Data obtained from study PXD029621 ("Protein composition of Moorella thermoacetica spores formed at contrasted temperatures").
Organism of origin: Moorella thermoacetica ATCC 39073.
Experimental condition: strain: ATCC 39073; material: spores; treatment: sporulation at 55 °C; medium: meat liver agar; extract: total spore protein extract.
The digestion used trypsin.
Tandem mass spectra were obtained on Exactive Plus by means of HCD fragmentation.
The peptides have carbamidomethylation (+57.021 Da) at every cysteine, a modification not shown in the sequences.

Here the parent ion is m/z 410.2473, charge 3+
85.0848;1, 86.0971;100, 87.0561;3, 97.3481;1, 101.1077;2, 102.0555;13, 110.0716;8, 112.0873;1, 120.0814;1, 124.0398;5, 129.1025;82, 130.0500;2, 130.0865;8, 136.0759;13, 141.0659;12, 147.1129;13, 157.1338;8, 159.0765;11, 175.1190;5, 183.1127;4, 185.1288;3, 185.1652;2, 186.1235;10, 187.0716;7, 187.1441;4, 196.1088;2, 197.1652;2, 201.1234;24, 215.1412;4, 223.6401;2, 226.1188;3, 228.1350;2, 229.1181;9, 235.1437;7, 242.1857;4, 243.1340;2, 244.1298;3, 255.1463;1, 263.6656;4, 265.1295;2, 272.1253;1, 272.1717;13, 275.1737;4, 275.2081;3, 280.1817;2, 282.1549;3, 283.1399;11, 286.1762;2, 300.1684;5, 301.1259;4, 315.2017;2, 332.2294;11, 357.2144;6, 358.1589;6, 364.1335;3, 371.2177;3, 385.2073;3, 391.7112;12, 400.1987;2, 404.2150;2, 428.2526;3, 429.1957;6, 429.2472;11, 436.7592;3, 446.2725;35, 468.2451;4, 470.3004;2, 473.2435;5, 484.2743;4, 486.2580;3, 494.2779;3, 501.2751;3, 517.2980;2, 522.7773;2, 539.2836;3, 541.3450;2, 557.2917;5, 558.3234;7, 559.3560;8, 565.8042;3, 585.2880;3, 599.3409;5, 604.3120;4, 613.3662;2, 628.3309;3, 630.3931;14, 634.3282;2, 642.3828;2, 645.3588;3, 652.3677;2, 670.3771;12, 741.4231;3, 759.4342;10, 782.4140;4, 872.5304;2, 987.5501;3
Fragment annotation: {"y1 +K": 147.1129, "y2 +K": 275.2081, "y3 +G": 332.2294, "y4 +N": 446.2725, "y4^2+": 223.6401, "y5 +I": 559.3560, "y5^2+": 280.1817, "y6 +A": 630.3931, "y7 +E": 759.4342, "y8^2+ +L": 436.7592, "y9 +D": 987.5501, "y9^2+": 494.2779, "y10^2+ +K": 558.3234, "b2 +LK": 242.1857, "b3 +D": 357.2144, "b4 +L": 470.3004, "b5 +E": 599.3409, "b6 +A": 670.3771, "y1-H2O": 129.1025, "y1-NH3": 130.0865, "y3-NH3": 315.2017, "y4-NH3": 429.2472, "y6-NH3": 613.3662, "y7-H2O": 741.4231, "y7-H2O^2+": 371.2177, "y8-NH3^2+": 428.2526, "b6-H2O": 652.3677, "a6": 642.3828, "int AI-CO": 157.1338, "int AI": 185.1288, "int GK": 186.1235, "int DL-CO": 201.1234, "int LE-CO": 215.1412, "int IN": 228.1350, "int DL": 229.1181, "int LE": 243.1340, "int KD": 244.1298, "int NGK": 300.1684, "int DLE": 358.1589, "int DLEA": 429.1957, "int KDLE": 486.2580, "immonium L/I": 86.0971, "immonium N": 87.0561, "immonium K": 101.1077, "immonium E": 102.0555}
Putative IDs: {"LKDLEAINGKK": "99%"}
Formula: C54H97N15O17
Calculated monoisotopic mass: 1227.7187 Da
Intensity explained: 69%
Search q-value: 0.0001
Neutral mass: 1227.720 Da
Residues whose order the peaks leave open: none
Another precursor seems to contribute: GEVYHQIEGAK/3 at m/z 410.88, with b2 187.0716, y3 275.1737, y4 404.2150, y5 517.2980, y6 645.3588, y7 782.4140